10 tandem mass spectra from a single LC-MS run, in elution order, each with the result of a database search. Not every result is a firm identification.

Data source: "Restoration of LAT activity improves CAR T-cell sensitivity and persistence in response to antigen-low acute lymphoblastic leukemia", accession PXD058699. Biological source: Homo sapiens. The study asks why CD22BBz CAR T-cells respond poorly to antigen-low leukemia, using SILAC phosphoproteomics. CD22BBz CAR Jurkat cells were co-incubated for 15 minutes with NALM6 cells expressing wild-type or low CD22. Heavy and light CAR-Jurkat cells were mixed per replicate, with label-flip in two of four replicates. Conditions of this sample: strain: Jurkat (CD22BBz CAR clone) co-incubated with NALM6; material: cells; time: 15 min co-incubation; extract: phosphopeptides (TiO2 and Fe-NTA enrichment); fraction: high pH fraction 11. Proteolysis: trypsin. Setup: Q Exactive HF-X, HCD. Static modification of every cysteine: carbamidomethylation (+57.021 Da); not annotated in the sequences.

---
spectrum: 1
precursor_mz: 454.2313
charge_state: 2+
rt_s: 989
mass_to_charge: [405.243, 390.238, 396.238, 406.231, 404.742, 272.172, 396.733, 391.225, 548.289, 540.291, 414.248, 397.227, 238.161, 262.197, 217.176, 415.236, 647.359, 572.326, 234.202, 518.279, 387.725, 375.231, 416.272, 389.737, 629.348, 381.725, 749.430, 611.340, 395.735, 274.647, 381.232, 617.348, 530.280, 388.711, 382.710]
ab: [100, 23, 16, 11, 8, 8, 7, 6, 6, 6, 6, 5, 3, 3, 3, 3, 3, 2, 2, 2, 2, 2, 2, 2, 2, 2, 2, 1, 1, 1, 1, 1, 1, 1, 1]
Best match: R(+6)VPGSS(ph)GR(+6)
Reliability: tentative, 50%
Other contenders: R(+6)VPGS(ph)SGR(+6) (tentative, 40%); another sequence or form (doubtful, 10%)
Explained peaks (top candidate): 405.243 is parent-H3PO4^2, 548.289 is y6-H3PO4, 238.161 is y2, 262.197 is b2, 647.359 is y7-H3PO4, 572.326 is b6-H3PO4, 234.202 is a2, 416.272 is b4, 629.348 is b7-H3PO4, 274.647 is y6-H3PO4^2

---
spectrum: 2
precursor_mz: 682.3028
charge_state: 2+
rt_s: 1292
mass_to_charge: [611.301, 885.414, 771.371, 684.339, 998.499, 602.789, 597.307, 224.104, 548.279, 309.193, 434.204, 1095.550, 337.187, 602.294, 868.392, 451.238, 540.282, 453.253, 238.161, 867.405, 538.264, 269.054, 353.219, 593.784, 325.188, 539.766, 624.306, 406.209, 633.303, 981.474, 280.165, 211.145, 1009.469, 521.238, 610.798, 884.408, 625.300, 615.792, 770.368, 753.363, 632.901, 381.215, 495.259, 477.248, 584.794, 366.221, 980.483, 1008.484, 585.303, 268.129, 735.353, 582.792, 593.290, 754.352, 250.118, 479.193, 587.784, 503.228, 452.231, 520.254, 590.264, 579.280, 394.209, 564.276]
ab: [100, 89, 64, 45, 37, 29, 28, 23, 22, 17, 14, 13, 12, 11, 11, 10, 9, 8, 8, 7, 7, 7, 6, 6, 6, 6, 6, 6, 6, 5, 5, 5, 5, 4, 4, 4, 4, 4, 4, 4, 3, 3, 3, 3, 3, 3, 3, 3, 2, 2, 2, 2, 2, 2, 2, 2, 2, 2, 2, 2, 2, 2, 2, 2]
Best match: TS(ph)PLNSSGSSQGR(+6)
Reliability: fairly confident, 95%
Theoretical neutral mass: 1362.5872 Da
Explained peaks: 885.414 is y9, 771.371 is y8, 684.339 is y7, 998.499 is y10, 597.307 is y6, 548.279 is y11^2, 434.204 is y9-H2O^2, 1095.550 is y11, 868.392 is y9-NH3, 540.282 is y5, 453.253 is y4, 238.161 is y2, 867.405 is y9-H2O, 269.054 is b2, 325.188 is int(PLN), 539.766 is y11-NH3^2, 981.474 is y10-NH3, 211.145 is int(PL), 753.363 is y8-H2O, 381.215 is b4-H3PO4, 495.259 is b5-H3PO4, 366.221 is y3, 980.483 is y10-H2O, 268.129 is b3-H3PO4, 582.792 is y12-H3PO4^2, 754.352 is y8-NH3, 479.193 is b4

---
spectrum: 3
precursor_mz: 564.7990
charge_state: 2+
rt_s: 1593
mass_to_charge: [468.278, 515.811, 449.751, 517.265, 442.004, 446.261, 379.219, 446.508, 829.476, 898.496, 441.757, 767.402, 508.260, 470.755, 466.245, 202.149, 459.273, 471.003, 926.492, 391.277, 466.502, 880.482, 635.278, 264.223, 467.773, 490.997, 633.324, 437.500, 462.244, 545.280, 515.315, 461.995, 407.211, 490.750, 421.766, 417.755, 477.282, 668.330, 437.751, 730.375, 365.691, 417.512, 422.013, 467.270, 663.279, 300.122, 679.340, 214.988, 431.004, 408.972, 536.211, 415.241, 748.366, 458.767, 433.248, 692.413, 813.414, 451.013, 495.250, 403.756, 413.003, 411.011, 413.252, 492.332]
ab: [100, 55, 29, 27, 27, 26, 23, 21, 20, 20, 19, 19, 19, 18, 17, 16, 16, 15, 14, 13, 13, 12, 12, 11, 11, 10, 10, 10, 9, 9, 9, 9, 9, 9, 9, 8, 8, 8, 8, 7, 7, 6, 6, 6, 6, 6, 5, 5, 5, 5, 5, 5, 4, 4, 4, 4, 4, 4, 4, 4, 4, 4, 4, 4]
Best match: K(+4)S(ph)HEAEVLK(+4)
Reliability: confident, 99%
Theoretical neutral mass: 1127.5828 Da
Explained peaks: 515.811 is parent-H3PO4^2, 449.751 is y8-H3PO4^2, 829.476 is y7, 898.496 is y8-H3PO4, 767.402 is b7-H3PO4, 202.149 is b2-H3PO4, 880.482 is b8-H3PO4, 264.223 is y2, 668.330 is b6-H3PO4, 300.122 is b2, 415.241 is y7^2, 692.413 is y6, 492.332 is y4

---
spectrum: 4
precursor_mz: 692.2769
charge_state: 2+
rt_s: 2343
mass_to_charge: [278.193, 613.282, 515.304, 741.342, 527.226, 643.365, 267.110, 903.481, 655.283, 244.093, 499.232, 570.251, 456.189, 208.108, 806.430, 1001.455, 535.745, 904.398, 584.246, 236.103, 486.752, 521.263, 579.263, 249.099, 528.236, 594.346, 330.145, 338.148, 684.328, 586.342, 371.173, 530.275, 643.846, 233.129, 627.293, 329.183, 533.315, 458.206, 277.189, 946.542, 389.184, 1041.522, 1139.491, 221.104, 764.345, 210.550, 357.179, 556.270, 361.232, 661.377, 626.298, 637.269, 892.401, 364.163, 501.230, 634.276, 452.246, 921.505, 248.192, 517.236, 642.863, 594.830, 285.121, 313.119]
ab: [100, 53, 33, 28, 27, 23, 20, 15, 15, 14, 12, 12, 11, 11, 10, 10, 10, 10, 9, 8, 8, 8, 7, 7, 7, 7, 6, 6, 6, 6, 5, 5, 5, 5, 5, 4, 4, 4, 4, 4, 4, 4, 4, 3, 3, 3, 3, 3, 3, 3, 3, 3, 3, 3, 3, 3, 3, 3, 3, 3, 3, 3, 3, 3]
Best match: GASS(ph)PYGAPGT(ph)PR(+6)
Reliability: fairly confident, 95%
Other contenders: GAS(ph)SPYGAPGT(ph)PR(+6) (doubtful, 5%)
Theoretical neutral mass: 1382.5364 Da
Explained peaks (top candidate): 278.193 is y2, 613.282 is y5, 515.304 is y5-H3PO4, 741.342 is y7, 643.365 is y7-H3PO4, 903.481 is y9-H3PO4, 806.430 is y8-H3PO4, 1001.455 is y9, 535.745 is y10-H3PO4^2, 904.398 is y8, 579.263 is y11-H3PO4^2, 684.328 is y6, 586.342 is y6-H3PO4, 371.173 is y7^2, 389.184 is int(PYGA), 361.232 is y3-H3PO4, 501.230 is y9^2, 452.246 is y9-H3PO4^2, 285.121 is b4-H3PO4

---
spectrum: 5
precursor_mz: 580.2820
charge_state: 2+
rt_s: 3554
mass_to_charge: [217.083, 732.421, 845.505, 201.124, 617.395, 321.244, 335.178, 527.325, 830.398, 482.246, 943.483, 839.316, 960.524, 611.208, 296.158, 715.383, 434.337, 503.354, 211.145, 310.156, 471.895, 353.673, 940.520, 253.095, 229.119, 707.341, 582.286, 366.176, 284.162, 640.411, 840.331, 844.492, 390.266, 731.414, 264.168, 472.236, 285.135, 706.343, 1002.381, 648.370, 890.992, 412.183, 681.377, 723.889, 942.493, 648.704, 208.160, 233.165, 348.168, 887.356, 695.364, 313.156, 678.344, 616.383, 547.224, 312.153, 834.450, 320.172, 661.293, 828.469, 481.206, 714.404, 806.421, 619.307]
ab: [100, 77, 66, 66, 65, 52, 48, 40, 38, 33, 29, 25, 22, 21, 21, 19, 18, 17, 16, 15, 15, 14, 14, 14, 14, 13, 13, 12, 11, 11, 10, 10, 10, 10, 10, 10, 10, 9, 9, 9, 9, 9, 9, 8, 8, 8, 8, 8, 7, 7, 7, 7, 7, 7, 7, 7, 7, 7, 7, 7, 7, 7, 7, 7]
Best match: TDLDNS(ph)IGIK(+4)
Reliability: confident, 99%
Theoretical neutral mass: 1158.5471 Da
Explained peaks: 217.083 is b2, 732.421 is y7-H3PO4, 845.505 is y8-H3PO4, 201.124 is int(DL-CO), 617.395 is y6-H3PO4, 321.244 is y3, 830.398 is y7, 943.483 is y8, 839.316 is b7, 960.524 is y9-H3PO4, 503.354 is y5-H3PO4, 229.119 is int(DL), 312.153 is b3-H2O

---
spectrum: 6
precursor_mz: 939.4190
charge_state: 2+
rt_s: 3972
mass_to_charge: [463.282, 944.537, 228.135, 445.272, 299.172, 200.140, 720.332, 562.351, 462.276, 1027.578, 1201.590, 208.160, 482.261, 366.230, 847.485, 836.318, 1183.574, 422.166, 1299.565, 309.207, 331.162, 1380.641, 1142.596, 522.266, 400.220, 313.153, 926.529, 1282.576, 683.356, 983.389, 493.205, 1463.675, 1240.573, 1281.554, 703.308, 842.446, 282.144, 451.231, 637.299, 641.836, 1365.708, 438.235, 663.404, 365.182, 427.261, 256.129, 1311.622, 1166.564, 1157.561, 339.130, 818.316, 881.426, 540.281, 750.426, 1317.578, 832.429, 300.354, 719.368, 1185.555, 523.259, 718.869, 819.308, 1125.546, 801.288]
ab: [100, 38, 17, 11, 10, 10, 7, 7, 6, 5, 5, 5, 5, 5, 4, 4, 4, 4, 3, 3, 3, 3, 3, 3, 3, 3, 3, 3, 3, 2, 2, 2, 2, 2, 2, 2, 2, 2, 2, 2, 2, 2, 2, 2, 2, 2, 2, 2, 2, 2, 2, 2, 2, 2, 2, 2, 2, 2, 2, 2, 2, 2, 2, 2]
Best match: NLATS(ph)ADT(ph)PPSTVPGTGK(+4)
Reliability: confident, 98%
Theoretical neutral mass: 1876.8159 Da
Explained peaks: 463.282 is y5, 944.537 is y10, 228.135 is b2, 445.272 is y5-H2O, 299.172 is b3, 200.140 is a2, 562.351 is y6, 1027.578 is y11-H3PO4, 208.160 is y2, 482.261 is int(PPSTV), 366.230 is y4, 847.485 is y9, 836.318 is b8-H3PO4, 309.207 is y3, 1380.641 is y14-H3PO4, 1142.596 is y12-H3PO4, 400.220 is b4, 313.153 is int(PGTG), 926.529 is y10-H2O, 1240.573 is y12, 282.144 is b3-NH3, 663.404 is y7, 256.129 is int(PGT), 1311.622 is y13, 540.281 is b6-H3PO4, 750.426 is y8, 1317.578 is b13-H3PO4, 1125.546 is y11

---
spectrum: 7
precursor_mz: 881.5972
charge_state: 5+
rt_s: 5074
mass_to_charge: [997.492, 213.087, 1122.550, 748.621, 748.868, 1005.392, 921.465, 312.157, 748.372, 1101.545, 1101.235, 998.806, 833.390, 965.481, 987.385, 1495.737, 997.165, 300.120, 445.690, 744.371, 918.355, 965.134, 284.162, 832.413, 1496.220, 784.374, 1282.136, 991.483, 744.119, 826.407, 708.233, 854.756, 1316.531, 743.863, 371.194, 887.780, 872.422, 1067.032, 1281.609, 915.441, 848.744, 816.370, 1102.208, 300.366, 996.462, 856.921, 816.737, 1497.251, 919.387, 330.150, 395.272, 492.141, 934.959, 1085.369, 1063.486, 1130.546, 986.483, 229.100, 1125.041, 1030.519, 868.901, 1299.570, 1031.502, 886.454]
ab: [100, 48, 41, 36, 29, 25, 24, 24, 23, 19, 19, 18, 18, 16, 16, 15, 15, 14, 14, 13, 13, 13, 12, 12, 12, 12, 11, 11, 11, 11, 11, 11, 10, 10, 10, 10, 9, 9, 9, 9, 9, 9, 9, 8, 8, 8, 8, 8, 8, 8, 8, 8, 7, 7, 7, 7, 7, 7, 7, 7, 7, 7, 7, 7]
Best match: CSEDFS(ph)PLSPDVPMTVNTVDHSHSTTVEK(+4)PNNETGDITR(+6)
Reliability: leaning, 80%
Other contenders: CSEDFSPLS(ph)PDVPMTVNTVDHSHSTTVEK(+4)PNNETGDITR(+6) (doubtful, 10%)
Explained peaks (top candidate): 997.492 is y27^3, 1122.550 is y10, 1005.392 is b9-H3PO4, 921.465 is y25^3, 312.157 is int(PDV), 1495.737 is y27^2, 300.120 is int(SPD), 918.355 is b8-H3PO4, 965.134 is y26^3, 284.162 is y5^2, 708.233 is b6-H3PO4, 854.756 is y23^3, 1316.531 is b12-H3PO4, 887.780 is y24^3, 1067.032 is y19^2, 1281.609 is y23^2, 816.737 is y22^3, 330.150 is int(PMT), 395.272 is y3, 492.141 is b4, 1085.369 is b9-H2O, 1030.519 is y28^3, 886.454 is y16^2

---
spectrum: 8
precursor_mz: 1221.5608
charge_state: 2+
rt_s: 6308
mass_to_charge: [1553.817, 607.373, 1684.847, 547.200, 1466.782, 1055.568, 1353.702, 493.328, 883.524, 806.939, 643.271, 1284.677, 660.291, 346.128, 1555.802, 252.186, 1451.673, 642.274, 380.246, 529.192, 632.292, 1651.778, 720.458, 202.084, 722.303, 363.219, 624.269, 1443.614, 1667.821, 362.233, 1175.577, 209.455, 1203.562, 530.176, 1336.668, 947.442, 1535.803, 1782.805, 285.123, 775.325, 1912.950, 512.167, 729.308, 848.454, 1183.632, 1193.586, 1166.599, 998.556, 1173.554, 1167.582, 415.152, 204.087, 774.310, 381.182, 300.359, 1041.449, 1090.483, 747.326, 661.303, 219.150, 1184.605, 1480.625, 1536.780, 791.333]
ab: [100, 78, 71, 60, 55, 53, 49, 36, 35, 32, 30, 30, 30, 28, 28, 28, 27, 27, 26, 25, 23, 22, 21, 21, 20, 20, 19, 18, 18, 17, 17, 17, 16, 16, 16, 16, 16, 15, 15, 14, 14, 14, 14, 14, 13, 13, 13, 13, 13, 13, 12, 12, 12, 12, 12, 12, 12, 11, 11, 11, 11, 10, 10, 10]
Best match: NSTEDIMSLS(ph)TQGDYINLQTK(+4)
Reliability: confident, 98%
Theoretical neutral mass: 2441.0971 Da
Explained peaks: 1553.817 is y14-H3PO4, 607.373 is y5, 1684.847 is y15-H3PO4, 547.200 is b5, 1466.782 is y13-H3PO4, 1055.568 is y9, 1353.702 is y12-H3PO4, 493.328 is y4, 883.524 is y7, 1284.677 is y11, 660.291 is b6, 346.128 is int(TED), 252.186 is y2, 1451.673 is y12, 642.274 is b6-H2O, 380.246 is y3, 529.192 is b5-H2O, 632.292 is a6, 1651.778 is y14, 720.458 is y6, 202.084 is b2, 363.219 is y3-NH3, 362.233 is y3-H2O, 530.176 is b5-NH3, 1782.805 is y15, 285.123 is b3-H2O, 1912.950 is y17-H3PO4, 1183.632 is y10, 1166.599 is y10-NH3, 998.556 is y8, 415.152 is b4-NH3, 774.310 is b7-NH3, 791.333 is b7

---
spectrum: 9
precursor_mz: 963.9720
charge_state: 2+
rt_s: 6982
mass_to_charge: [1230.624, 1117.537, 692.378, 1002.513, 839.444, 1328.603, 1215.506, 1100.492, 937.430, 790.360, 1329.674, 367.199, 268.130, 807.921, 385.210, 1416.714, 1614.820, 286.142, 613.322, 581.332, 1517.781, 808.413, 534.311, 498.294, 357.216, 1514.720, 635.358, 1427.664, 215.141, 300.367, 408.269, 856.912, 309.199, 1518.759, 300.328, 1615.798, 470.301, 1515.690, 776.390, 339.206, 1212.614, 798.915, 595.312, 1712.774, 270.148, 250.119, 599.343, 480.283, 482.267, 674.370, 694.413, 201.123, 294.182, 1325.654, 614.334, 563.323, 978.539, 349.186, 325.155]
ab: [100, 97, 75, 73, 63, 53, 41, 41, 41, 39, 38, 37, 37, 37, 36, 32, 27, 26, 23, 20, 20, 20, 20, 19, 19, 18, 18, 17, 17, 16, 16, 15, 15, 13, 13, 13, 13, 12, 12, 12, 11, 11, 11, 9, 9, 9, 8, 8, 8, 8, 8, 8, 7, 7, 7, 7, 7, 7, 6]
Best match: LTPTSVLDYFGTGS(ph)VQR(+6)
Reliability: fairly confident, 95%
Theoretical neutral mass: 1925.9231 Da
Explained peaks: 1230.624 is y11-H3PO4, 1117.537 is y10-H3PO4, 692.378 is y7-H3PO4, 1002.513 is y9-H3PO4, 839.444 is y8-H3PO4, 1328.603 is y11, 1215.506 is y10, 1100.492 is y9, 937.430 is y8, 790.360 is y7, 268.130 is int(PTS-H2O), 807.921 is y15-H3PO4^2, 385.210 is int(PTSV), 1416.714 is y13-H3PO4, 1614.820 is y15-H3PO4, 286.142 is int(PTS), 613.322 is int(PTSVLD), 581.332 is b6-H2O, 1517.781 is y14-H3PO4, 534.311 is y5-H3PO4, 498.294 is int(PTSVL), 1514.720 is y13, 635.358 is y6-H3PO4, 1427.664 is y12, 215.141 is b2, 408.269 is y3, 856.912 is y15^2, 309.199 is y2, 599.343 is b6, 482.267 is b5-H2O, 694.413 is b7-H2O, 294.182 is b3-H2O

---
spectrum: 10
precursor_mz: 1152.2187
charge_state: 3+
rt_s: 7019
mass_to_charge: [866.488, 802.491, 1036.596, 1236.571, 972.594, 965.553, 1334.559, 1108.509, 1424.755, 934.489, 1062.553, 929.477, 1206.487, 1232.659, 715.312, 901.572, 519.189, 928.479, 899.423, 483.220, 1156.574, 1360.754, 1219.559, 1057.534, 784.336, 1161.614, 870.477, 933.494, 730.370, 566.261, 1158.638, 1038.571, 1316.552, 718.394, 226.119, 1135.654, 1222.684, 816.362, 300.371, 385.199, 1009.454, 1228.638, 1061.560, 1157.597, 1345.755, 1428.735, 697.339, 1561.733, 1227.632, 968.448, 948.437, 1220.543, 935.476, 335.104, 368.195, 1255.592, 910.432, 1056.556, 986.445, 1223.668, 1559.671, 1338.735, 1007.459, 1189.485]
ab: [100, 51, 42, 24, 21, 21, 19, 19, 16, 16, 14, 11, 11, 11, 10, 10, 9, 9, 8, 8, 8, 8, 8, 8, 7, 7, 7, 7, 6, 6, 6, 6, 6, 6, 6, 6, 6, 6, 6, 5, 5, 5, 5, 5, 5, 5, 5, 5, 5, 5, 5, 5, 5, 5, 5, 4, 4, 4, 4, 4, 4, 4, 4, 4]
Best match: SCSPSPVS(ph)PQVQPQAADTISDSVAVPASLLGM(ox)R(+6)
Reliability: fairly confident, 90%
Theoretical neutral mass: 3453.6253 Da
Explained peaks: 866.488 is y8, 802.491 is y8-CH4SO, 1036.596 is y10, 1236.571 is b12-H3PO4, 972.594 is y10-CH4SO, 965.553 is y9, 1334.559 is b12, 1108.509 is b11-H3PO4, 1424.755 is y14, 1206.487 is b11, 715.312 is b7, 519.189 is b5, 483.220 is int(PQAAD), 1360.754 is y14-CH4SO, 784.336 is b8-H3PO4, 1316.552 is b12-H2O, 226.119 is int(PQ), 1135.654 is y11, 1222.684 is y12, 385.199 is y3, 1009.454 is b10-H3PO4, 335.104 is b3, 368.195 is int(PQAA), 1559.671 is b14